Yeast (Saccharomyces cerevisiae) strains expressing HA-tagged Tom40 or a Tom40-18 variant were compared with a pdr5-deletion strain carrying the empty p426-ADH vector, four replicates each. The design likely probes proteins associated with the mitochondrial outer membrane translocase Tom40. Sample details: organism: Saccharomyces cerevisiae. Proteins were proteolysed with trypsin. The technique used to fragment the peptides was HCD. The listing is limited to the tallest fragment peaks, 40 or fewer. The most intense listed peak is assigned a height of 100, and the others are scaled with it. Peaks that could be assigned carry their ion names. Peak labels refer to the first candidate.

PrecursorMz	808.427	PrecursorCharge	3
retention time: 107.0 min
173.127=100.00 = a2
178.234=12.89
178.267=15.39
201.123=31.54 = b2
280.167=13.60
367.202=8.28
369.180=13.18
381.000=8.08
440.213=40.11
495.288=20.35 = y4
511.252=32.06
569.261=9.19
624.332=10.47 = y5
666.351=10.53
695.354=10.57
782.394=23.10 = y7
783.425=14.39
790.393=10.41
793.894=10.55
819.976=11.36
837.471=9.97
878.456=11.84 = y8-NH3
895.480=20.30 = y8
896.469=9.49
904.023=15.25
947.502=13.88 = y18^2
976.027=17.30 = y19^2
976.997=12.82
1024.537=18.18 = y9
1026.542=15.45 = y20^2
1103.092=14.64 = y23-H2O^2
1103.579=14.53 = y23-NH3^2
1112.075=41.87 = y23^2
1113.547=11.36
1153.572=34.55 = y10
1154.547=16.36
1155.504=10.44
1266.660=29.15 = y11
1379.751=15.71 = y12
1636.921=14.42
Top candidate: SLGGGTGSGLGSLLLEELSAEYGKK
ID confidence: firm
Molecular formula: C105H175N27O38; Intensity explained: 57%; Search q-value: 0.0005; Neutral mass: 2422.259 Da; Order not fixed by the main ion series: S1-L2, S8-L13, S19-A20, Y22-K25